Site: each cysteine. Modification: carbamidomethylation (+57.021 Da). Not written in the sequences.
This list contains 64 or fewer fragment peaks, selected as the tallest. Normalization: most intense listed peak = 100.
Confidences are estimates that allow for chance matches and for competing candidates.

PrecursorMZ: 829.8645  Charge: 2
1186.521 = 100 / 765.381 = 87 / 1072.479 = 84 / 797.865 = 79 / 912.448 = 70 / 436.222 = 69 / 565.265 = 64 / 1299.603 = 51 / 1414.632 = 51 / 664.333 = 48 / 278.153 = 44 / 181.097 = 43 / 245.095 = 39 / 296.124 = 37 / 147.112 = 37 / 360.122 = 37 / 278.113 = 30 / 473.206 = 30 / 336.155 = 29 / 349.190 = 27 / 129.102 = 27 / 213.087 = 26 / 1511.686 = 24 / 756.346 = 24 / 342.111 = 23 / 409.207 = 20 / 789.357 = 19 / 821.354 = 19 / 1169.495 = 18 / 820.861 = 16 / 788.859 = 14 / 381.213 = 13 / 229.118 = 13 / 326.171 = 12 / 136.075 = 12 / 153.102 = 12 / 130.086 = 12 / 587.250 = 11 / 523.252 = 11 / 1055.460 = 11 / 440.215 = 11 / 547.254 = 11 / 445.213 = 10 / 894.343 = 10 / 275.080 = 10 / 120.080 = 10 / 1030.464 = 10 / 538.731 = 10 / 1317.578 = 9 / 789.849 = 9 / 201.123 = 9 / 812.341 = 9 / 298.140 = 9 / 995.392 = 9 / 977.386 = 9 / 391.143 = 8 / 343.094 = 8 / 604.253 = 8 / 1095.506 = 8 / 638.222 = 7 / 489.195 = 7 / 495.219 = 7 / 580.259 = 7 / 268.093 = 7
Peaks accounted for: {"120.080": "immonium F", "129.102": "y1-H2O", "130.086": "y1-NH3", "147.112": "y1", "181.097": "b2-CH4SO", "201.123": "internal-TV", "213.087": "internal-PD", "229.118": "internal-DL", "245.095": "b2", "275.080": "internal-NC", "278.153": "y2", "296.124": "b3-CH4SO", "326.171": "internal-PDL", "342.111": "b3-H2O", "349.190": "y3", "360.122": "b3", "409.207": "b4-CH4SO", "436.222": "y4", "440.215": "internal-PDLN", "445.213": "a4", "473.206": "b4", "523.252": "b5-CH4SO", "547.254": "y5-H2O", "565.265": "y5", "587.250": "b5", "664.333": "y6", "756.346": "y13++", "765.381": "y7", "797.865": "p-CH4SO++", "820.861": "p-H2O++", "821.354": "p-NH3++", "894.343": "b7", "912.448": "y8", "977.386": "b8-H2O", "995.392": "b8", "1030.464": "b9-CH4SO", "1055.460": "y9-NH3", "1072.479": "y9", "1169.495": "y10-NH3", "1186.521": "y10", "1299.603": "y11", "1317.578": "b12-CH4SO", "1414.632": "y12", "1511.686": "y13"}
Match: M[+15.9949]PDLNCFTVESAMK
Match probability: 99%
Close rivals: none
Monoisotopic mass: 1657.7150 Da | Precursor error: -0.3 ppm | Share of listed intensity explained: 85% | Protein's organism: Prevotella intermedia | Precursor neutral mass: 1657.714 Da

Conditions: The sample material stems from Prevotella intermedia ATCC 25611 = DSM 20706. Sample conditions: strain: ATCC 25611. Digestion protease: trypsin. The instrument used was Orbitrap Fusion Lumos.